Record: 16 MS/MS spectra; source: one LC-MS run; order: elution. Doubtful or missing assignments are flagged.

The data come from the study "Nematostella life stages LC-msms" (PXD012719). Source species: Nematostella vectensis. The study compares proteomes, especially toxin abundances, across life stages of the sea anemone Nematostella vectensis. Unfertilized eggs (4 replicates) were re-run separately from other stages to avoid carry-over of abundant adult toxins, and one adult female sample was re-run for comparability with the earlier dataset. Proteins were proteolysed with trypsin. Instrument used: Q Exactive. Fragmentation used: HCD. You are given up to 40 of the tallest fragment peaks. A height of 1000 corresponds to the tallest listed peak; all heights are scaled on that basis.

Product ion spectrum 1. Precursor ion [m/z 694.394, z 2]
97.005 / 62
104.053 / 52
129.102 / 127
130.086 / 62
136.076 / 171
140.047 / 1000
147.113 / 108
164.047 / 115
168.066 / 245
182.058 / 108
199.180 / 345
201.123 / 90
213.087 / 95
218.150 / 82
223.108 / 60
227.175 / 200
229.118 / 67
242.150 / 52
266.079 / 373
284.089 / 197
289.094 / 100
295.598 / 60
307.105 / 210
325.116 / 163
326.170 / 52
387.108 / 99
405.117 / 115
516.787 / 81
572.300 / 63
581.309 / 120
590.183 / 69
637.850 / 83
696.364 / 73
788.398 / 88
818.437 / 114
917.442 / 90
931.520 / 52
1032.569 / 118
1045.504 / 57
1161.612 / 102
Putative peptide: LLETINK(cam)ETAAK (weak) / LLETINKE(cam)TAAK (very weak)
The doubt is over which residue is modified.
Explained peaks, taking the likeliest candidate:
  147.113 y1 +K
  218.150 y2 +A
  818.437 y7
  931.520 y8 +I
  1032.569 y9 +T
  516.787 y9++
  1161.612 y10 +E
  581.309 y10++
  637.850 y11++ +L
  227.175 b2 +LL
  129.102 y1-H2O
  130.086 y1-NH3
  201.123 y2-NH3
  572.300 y10-H2O++
  199.180 a2

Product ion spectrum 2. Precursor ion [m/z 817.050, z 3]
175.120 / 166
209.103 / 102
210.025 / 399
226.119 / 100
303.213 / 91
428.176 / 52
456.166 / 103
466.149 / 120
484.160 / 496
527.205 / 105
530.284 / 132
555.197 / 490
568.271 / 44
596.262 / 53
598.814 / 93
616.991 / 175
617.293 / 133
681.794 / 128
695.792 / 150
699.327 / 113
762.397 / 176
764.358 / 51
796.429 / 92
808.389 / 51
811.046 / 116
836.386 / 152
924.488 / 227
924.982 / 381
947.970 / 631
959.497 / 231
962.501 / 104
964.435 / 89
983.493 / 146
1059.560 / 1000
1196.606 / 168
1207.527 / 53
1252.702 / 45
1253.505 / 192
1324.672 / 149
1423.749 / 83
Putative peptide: (fo)-C(cam)GTHAPGWMVGAHPTVAQGMVTR (very weak)
Explained peaks:
  175.120 y1 +R
  762.397 y7
  962.501 y9 +TV
  1059.560 y10 +P
  530.284 y10++
  1196.606 y11 +H
  598.814 y11++
  1324.672 y13 +GA
  1423.749 y14 +V
  947.970 y18++
  983.493 y19++ +A
  484.160 b4
  555.197 b5 +A
  1253.505 b12
  695.792 b13++ +H
  466.149 b4-H2O
  456.166 a4
  527.205 a5
  811.046 p-H2O+++
  209.103 int(HA)
  226.119 int(APG)

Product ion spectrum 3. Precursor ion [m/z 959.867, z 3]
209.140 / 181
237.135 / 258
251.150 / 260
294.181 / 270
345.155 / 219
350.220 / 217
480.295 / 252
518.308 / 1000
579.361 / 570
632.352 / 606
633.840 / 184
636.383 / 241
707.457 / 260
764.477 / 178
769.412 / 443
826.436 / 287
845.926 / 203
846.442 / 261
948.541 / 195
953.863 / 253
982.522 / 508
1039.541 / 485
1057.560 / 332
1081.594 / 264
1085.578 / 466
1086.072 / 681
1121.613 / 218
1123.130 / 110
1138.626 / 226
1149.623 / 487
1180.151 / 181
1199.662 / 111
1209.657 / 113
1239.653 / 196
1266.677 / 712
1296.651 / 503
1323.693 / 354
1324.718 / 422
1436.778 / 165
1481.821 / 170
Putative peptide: no reliable match

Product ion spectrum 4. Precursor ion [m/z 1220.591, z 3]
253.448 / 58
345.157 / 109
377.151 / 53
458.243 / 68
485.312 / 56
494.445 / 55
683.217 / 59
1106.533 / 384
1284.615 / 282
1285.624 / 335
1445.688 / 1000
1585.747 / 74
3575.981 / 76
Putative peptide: ENC(cam)TTALGLENKNIPDSGLTASSEWNKYFTAAR isolated at M+1 (weak)
Explained peaks:
  1285.624 y10
  1445.688 b13

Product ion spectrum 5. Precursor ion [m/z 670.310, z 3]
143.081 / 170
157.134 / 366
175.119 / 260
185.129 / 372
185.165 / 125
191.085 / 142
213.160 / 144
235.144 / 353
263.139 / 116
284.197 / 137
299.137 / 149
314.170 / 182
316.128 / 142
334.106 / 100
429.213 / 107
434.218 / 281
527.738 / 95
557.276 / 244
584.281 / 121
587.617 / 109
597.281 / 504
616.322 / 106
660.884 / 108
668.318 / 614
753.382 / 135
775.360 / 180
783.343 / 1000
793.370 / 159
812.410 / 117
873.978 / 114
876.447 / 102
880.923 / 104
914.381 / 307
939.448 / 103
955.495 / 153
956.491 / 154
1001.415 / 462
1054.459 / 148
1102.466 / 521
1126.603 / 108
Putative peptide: LAEYSQTLTSMDAYC(cam)VR isolated at M+1 (very strong)
Explained peaks:
  175.119 y1 +R
  434.218 y3 +C(cam)V
  597.281 y4 +Y
  668.318 y5 +A
  783.343 y6 +D
  914.381 y7 +M
  1001.415 y8 +S
  1102.466 y9 +T
  185.129 b2 +LA
  314.170 b3 +E
  793.370 b7
  775.360 b7-H2O
  157.134 a2
  334.106 int(SMD)

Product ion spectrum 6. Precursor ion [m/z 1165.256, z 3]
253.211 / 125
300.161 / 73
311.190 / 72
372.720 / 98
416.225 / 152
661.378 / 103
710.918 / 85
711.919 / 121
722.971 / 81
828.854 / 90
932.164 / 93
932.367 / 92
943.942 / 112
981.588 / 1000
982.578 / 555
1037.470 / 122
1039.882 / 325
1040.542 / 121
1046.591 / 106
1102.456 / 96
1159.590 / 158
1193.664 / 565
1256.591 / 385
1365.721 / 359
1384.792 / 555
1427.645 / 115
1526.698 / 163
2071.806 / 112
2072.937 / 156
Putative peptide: FNDGDTISHDIADTTAVLADVKPDPQVLKPGSR isolated at M+1 (strong)
Explained peaks:
  416.225 y4
  981.588 y9
  1193.664 y11 +PD
  661.378 y12++ +K
  710.918 y13++ +V
  1046.591 y20++
  1365.721 y26++
  1102.456 b10
  943.942 b18++
  2072.937 b20 +AD
  1256.591 b24++
  828.854 b16-H2O++

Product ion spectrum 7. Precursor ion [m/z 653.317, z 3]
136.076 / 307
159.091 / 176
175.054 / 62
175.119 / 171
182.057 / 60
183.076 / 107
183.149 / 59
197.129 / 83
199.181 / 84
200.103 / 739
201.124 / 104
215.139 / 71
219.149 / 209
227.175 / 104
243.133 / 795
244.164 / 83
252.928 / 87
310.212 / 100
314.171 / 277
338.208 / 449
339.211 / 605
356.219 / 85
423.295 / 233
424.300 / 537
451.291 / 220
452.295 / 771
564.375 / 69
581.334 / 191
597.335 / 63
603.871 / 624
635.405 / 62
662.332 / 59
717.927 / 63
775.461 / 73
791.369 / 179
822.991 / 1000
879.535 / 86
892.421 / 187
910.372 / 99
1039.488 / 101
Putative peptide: VFDESLQVFTEMQQQK isolated at M+1 (moderate)
Explained peaks:
  662.332 y5
  791.369 y6 +E
  892.421 y7 +T
  1039.488 y8 +F
  219.149 a2

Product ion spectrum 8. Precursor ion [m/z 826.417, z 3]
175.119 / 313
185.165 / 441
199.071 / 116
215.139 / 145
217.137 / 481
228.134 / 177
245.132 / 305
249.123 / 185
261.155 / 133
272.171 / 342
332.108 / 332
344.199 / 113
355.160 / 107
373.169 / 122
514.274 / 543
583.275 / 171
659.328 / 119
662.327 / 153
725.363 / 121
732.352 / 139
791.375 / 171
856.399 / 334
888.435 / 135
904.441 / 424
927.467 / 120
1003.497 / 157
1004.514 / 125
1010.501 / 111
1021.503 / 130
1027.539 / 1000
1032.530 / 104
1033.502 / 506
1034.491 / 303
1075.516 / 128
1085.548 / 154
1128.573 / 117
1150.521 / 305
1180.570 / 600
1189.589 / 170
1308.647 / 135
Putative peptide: LVGEEGFITGVDMTPEQLDIANK isolated at M+1 (weak)
Explained peaks:
  261.155 y2 +NK
  1027.539 y9
  514.274 y9++
  1128.573 y10 +T
  732.352 b7
  1003.497 b10 +ITG
  1010.501 y9-NH3
  185.165 a2
  355.160 int(PEQ)
  373.169 int(TGVD)

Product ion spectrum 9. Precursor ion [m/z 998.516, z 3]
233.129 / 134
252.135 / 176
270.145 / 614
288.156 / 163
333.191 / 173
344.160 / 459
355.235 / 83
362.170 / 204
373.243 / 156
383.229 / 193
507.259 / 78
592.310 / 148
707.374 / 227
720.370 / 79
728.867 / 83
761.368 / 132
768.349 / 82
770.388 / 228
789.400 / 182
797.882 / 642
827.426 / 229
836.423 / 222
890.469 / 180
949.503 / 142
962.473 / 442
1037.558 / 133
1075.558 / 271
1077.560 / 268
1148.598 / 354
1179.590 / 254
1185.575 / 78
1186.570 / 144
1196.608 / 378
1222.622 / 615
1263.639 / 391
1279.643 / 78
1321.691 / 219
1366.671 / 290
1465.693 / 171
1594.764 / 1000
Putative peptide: QVTLLSHSLGC(cam)PYTLVFLNQQSTAWK isolated at M+2 (strong)
Explained peaks:
  333.191 y2 +WK
  592.310 y5 +STA
  720.370 y6 +Q
  962.473 y8 +NQ
  1075.558 y9 +L
  1222.622 y10 +F
  1321.691 y11 +V
  1196.608 b11
  728.867 b13++ +PY
  1179.590 b11-NH3
  770.388 b14-H2O++
  827.426 b15-NH3++
  344.160 int(PYT-H2O)
  362.170 int(PYT)

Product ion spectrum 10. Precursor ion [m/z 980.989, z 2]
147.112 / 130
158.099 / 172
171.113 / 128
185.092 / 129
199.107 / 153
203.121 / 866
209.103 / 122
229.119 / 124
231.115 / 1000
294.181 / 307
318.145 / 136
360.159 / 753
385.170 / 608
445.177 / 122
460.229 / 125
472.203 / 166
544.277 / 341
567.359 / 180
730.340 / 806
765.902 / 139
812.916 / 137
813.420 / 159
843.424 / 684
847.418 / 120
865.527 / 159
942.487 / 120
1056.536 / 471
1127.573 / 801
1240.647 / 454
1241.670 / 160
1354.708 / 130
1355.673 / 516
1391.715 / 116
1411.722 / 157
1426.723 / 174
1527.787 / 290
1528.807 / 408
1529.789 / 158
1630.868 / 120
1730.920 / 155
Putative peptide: FTSPTADIANVLGESYFK isolated at M+1 (very strong)
Explained peaks:
  147.112 y1 +K
  294.181 y2 +F
  544.277 y4 +SY
  730.340 y6 +GE
  843.424 y7 +L
  942.487 y8 +V
  1056.536 y9 +N
  1127.573 y10 +A
  1240.647 y11 +I
  1355.673 y12 +D
  1426.723 y13 +A
  812.916 y15++ +PT
  847.418 y16-H2O++
  231.115 b2-H2O
  318.145 b3-H2O
  171.113 int(LG)
  185.092 int(SP)
  199.107 int(PT)
  229.119 int(DI)
  385.170 int(PTAD)
  813.420 y15++ iso1

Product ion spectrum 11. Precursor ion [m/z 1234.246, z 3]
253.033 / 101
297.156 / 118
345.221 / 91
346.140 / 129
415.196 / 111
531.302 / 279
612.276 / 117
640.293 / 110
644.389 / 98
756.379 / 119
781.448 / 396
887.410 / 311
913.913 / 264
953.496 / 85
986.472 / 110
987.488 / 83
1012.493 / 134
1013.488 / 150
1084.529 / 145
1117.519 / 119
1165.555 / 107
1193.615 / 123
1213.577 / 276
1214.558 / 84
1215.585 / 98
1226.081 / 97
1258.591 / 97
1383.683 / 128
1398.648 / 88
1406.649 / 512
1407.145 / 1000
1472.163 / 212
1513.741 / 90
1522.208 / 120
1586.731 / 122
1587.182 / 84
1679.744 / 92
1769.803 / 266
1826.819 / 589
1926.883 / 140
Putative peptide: IAGTNAEVMPAQWEFQVGPC(cam)EGIEMGDHLWVAR isolated at M+2 (strong)
Explained peaks:
  345.221 y3 +VAR
  531.302 y4 +W
  644.389 y5 +L
  781.448 y6 +H
  953.496 y8 +GD
  1084.529 y9 +M
  1213.577 y10 +E
  1383.683 y12 +GI
  1769.803 y15 +PC(cam)E
  1826.819 y16 +G
  913.913 y16++
  1165.555 y20++
  1258.591 y21++ +W
  1406.649 y24++ +PAQ
  1472.163 y25++ +M
  756.379 b8
  640.293 b7-NH3
  297.156 int(PAQ)
  612.276 int(PAQWE)
  1407.145 y24++ iso1

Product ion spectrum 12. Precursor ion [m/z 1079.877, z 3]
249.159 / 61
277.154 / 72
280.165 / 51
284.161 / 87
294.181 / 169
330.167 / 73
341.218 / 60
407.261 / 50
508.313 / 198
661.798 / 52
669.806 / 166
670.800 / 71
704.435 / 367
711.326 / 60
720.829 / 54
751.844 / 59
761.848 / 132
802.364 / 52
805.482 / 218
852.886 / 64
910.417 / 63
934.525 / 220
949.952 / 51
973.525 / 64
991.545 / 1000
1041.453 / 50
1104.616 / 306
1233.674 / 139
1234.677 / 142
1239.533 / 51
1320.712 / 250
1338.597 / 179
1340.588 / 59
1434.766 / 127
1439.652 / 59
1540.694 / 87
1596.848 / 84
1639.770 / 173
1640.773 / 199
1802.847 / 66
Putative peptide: VTTPTTEDLGHC(cam)DLVYLSEIGETPVTIFK isolated at M+2 (strong)
Explained peaks:
  294.181 y2 +FK
  407.261 y3 +I
  508.313 y4 +T
  704.435 y6 +PV
  805.482 y7 +T
  934.525 y8 +E
  991.545 y9 +G
  1233.674 y11 +EI
  1320.712 y12 +S
  1596.848 y14 +YL
  1540.694 b14
  1639.770 b15 +V
  277.154 y2-NH3
  284.161 b3-H2O
  761.848 b14-H2O++
  330.167 int(LSE)
  1234.677 y11 iso1
  1640.773 b15 iso1

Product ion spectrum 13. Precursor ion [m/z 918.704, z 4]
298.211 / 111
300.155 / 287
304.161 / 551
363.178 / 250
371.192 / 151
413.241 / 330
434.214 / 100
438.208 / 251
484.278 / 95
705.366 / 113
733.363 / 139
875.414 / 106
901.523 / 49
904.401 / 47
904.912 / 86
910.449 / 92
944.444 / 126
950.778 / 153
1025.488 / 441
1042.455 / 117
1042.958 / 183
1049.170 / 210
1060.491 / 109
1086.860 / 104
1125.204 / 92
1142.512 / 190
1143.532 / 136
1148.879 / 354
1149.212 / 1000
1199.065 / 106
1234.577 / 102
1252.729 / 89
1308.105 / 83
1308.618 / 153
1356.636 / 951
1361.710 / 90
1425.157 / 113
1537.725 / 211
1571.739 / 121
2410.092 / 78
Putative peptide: LIADIAPQHPFAITVFENYLYYTDWNRDER isolated at M+1 (strong)
Explained peaks:
  304.161 y2 +ER
  875.414 y6
  438.208 y6++
  904.401 y13++
  1042.455 y15++ +FE
  1142.512 y17++ +TV
  1199.065 y18++ +I
  1234.577 y19++ +A
  1308.105 y20++ +F
  1356.636 y21++ +P
  1425.157 y22++ +H
  1537.725 y24++ +PQ
  1025.488 y24+++
  1049.170 y25+++ +A
  1086.860 y26+++ +I
  1125.204 y27+++ +D
  1148.879 y28+++ +A
  298.211 b3 +LIA
  413.241 b4 +D
  300.155 int(IAD)
  363.178 int(PQH)
  371.192 int(ADIA)
  434.214 int(APQH)
  1042.958 y15++ iso1
  1149.212 y28+++ iso1
  1308.618 y20++ iso1

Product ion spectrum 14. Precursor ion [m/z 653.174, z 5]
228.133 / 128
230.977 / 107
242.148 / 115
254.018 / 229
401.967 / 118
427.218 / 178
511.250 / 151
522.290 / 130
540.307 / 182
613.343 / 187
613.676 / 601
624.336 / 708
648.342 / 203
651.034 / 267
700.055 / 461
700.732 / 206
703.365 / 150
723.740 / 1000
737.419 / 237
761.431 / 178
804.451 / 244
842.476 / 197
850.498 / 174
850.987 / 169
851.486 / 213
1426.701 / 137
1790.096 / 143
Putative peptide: RLEAALIPFRDFASLHLFALQLLINSYK isolated at M+2 (strong)
Explained peaks:
  511.250 y4
  624.336 y5 +I
  737.419 y6 +L
  850.498 y7 +L
  850.987 b15++
  613.343 b16+++ +H
  651.034 b17+++ +L
  700.055 b18+++ +F
  723.740 b19+++ +A
  761.431 b20+++ +L
  842.476 b15-NH3++
  228.133 int(IN)
  242.148 int(LQ)
  613.676 b16+++ iso1
  851.486 b15++ iso1

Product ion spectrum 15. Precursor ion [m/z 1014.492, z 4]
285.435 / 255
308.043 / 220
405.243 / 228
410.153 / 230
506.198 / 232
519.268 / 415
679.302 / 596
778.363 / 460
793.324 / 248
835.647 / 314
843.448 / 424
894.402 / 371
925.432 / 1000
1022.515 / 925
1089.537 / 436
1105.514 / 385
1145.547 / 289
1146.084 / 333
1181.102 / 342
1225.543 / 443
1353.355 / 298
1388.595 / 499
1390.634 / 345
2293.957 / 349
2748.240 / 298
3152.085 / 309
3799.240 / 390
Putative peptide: VYFVHSFAAPLDDITKDWALATTTYGNEFVC(cam)MVNR isolated at M+3 (weak)
Explained peaks:
  519.268 y4
  679.302 y5 +C(cam)
  778.363 y6 +V
  925.432 y7 +F
  1225.543 y10 +GNE
  1388.595 y11 +Y
  1022.515 b9
  1181.102 b21++

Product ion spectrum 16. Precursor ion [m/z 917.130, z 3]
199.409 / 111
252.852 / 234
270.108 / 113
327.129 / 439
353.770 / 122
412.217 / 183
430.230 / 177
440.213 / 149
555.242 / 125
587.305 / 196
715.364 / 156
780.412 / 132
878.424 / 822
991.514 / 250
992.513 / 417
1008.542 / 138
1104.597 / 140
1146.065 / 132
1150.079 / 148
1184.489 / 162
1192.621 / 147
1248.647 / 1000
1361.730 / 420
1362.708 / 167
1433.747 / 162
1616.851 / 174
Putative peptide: EGTGIDWATAEALALGSLLYQGFHAR isolated at M+2 (strong)
Explained peaks:
  587.305 y5
  715.364 y6 +Q
  878.424 y7 +Y
  991.514 y8 +L
  1104.597 y9 +L
  1248.647 y11 +GS
  1361.730 y12 +L
  270.108 b3-H2O
  327.129 b4-H2O
  440.213 b5-H2O
  555.242 b6-H2O
  992.513 y8 iso1